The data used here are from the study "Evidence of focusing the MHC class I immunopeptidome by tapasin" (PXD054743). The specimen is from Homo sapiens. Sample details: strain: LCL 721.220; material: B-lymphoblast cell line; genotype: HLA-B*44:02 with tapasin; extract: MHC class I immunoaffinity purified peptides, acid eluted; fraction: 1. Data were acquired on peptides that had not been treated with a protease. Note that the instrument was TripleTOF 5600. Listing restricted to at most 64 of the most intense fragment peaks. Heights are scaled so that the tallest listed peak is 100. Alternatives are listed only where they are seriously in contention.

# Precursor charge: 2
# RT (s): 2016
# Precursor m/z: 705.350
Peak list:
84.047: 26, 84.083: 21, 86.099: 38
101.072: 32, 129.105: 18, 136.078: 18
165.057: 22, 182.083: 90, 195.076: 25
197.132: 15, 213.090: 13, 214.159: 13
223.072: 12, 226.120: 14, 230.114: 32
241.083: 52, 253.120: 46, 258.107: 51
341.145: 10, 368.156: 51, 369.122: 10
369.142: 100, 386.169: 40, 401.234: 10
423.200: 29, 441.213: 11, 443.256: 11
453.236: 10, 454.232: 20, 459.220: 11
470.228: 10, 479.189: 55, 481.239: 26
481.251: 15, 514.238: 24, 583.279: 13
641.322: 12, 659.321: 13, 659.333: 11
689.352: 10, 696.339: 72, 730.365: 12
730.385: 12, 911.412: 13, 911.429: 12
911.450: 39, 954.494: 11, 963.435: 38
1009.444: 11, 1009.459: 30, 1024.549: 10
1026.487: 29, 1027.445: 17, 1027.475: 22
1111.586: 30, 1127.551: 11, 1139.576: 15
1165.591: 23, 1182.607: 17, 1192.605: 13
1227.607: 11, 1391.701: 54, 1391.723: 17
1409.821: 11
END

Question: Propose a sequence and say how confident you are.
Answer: {"QEQITDKNSLAY": "99%"}

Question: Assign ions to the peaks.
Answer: b(3)-NH3 369.142; y(1) 182.083; p-H2O 2+ 696.339; b(2)-NH3 241.083; b(3)-H2O 368.156; b(2) 258.107; y(2) 253.120; b(3) 386.169; y(8) 911.450; imm(L/I) 86.099; a(1) 101.072; a(2) 230.114; b(9)-H2O 1026.487; b(4)-H2O 481.239; b(9)-NH3 2+ 514.238; b(9)-NH3 1027.475; imm(Y) 136.078; b(10)-H2O 1139.576; b(5)-NH3 583.279; y(11) 2+ 641.322; internal-TDKN 459.220; b(8)-H2O 2+ 470.228; y(4) 453.236

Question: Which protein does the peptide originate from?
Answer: Pre-mRNA-splicing factor CWC22 homolog (CWC22, Q9HCG8), residues 143 to 154.